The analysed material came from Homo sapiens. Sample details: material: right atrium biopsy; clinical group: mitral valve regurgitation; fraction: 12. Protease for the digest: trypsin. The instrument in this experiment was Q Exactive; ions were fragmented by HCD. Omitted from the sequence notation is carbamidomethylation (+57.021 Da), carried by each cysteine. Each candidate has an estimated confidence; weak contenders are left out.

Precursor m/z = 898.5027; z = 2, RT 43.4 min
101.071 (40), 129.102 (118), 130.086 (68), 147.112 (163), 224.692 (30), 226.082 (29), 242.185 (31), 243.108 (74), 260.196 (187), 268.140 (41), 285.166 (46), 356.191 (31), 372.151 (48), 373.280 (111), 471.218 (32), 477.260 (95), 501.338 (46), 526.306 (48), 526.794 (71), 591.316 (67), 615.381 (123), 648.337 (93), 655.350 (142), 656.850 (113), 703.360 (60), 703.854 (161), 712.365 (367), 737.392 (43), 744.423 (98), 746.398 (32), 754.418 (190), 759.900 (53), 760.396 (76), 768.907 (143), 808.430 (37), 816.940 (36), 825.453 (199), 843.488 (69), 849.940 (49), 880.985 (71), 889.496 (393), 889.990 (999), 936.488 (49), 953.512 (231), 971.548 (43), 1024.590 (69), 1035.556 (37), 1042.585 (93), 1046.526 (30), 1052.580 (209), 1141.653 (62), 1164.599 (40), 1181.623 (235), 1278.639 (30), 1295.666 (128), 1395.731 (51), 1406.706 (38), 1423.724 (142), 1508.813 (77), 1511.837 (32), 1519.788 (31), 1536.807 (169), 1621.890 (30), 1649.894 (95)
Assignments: 147.112: y1 +K | 260.196: y2 +L | 373.280: y3 +L | 501.338: y4 +Q | 615.381: y5 +N | 744.423: y6 +E | 843.488: y7 +V | 971.548: y8 +Q | 1042.585: y9 +A | 1141.653: y10 +V | 1511.837: y13 +QLE | 285.166: b2 +QR | 526.306: b4 +QL | 655.350: b5 +E | 754.418: b6 +V | 825.453: b7 +A | 953.512: b8 +Q | 477.260: b8 2+ | 1052.580: b9 +V | 526.794: b9 2+ | 1181.623: b10 +E | 591.316: b10 2+ | 1295.666: b11 +N | 648.337: b11 2+ | 1423.724: b12 +Q | 712.365: b12 2+ | 1536.807: b13 +L | 768.907: b13 2+ | 1649.894: b14 +L | 129.102: y1-H2O | 130.086: y1-NH3 | 242.185: y2-H2O | 268.140: b2-NH3 | 737.392: b6-NH3 | 808.430: b7-NH3 | 936.488: b8-NH3 | 1035.556: b9-NH3 | 1164.599: b10-NH3 | 1278.639: b11-NH3 | 1406.706: b12-NH3 | 703.360: b12-H2O 2+ | 703.854: b12-NH3 2+ | 1519.788: b13-NH3 | 759.900: b13-H2O 2+ | 760.396: b13-NH3 2+ | 816.940: b14-NH3 2+ | 101.071: a1 | 1024.590: a9 | 1395.731: a12 | 1508.813: a13 | 1621.890: a14 | 889.496: precursor-H2O 2+ | 889.990: precursor-NH3 2+ | 243.108: int(NQ) | 356.191: int(NQL) | 372.151: int(ENQ) | 471.218: int(QVEN)
Interpretation: QRQLEVAQVENQLLK (confident, 99%)
Formula: C77H134N24O25
Calculated mass: 1794.9952 Da
Precursor error: -2.4 ppm
Explained intensity: 95%
Cleavages seen: 12 of 14
Protein's organism: Homo sapiens